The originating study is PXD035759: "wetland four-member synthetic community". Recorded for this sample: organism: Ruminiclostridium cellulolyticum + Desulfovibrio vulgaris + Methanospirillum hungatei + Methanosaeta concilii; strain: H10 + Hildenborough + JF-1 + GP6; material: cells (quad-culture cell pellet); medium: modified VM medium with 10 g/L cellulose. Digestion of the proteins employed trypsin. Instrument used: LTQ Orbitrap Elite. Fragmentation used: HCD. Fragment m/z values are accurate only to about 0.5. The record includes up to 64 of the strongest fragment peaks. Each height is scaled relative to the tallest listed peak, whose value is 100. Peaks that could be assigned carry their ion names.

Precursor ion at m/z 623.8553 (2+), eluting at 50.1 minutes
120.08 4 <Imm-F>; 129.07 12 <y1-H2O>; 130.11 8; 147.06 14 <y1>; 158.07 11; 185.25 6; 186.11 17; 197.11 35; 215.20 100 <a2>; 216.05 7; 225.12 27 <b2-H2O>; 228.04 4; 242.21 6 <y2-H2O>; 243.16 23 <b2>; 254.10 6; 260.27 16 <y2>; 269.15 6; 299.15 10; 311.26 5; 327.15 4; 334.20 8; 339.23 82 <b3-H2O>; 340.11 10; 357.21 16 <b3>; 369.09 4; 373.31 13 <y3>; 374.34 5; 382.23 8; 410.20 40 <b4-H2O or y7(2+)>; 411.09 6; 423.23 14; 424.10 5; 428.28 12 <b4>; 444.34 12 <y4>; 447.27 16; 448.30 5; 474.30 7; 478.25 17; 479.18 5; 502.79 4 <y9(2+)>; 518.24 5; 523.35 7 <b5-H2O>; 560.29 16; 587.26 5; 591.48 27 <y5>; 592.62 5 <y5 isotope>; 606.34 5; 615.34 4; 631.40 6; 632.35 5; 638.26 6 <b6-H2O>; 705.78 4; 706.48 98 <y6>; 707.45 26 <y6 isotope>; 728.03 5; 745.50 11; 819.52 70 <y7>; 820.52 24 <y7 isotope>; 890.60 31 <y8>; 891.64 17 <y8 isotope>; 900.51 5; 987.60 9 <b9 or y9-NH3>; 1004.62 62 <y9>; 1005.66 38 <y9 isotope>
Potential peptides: {"EINAIDFALLK": 0.50, "ELNAIDFALLK": 0.50}